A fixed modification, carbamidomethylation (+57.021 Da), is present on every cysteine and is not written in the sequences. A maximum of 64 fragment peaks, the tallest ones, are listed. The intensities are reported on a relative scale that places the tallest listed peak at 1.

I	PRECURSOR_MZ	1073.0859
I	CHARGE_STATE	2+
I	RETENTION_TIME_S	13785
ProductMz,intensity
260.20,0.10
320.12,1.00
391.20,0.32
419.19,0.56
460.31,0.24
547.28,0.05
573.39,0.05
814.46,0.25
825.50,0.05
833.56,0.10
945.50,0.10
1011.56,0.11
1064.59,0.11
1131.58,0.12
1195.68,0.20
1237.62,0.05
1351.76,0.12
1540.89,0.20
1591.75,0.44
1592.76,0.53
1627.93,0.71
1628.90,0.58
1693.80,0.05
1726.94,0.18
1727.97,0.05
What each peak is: {"320.12": "b3+", "1627.93": "y15+", "419.19": "b4+", "391.20": "a4+", "814.46": "y15++", "460.31": "y4+", "1540.89": "y14+", "1064.59": "precursor-NH3++", "260.20": "y2+", "833.56": "y7+", "573.39": "y5+"}
Proposed peptides: {"GFDVVSGGTQNHLFLLSLIK": "fairly high, 90%"}
Modified residues: none
Monoisotopic mass: 2144.1630 Da
Precursor error: -2.7 ppm
Matched intensity: 58%
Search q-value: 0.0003
Protein: Serine hydroxymethyltransferase 2 (glyA2, Q88Q27)
Location: 305-324
Taxon: Pseudomonas putida
Observed mass: 2144.157 Da
Residues the ladder does not order: G1-D3, G7-L13, F14-L15, S17-L18, I19-K20

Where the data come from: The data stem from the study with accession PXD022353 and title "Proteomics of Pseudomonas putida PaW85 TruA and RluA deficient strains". Taxon: Pseudomonas putida KT2440. Cells grown in M9 glucose + casamino acids to mid-log (OD580 ~1.0); whole-cell proteome trypsin digested; label-free LC-MS/MS on Agilent 1200 nanoLC with LTQ Orbitrap XL; MaxQuant/Perseus quantification. The sample: strain: PaW85 (KT2440 isogenic); material: whole cells; genotype: wild type; medium: M9 glucose + casamino acids; time: mid-log phase. Enzymatic digestion was performed using trypsin. Acquisition instrument: LTQ Orbitrap XL.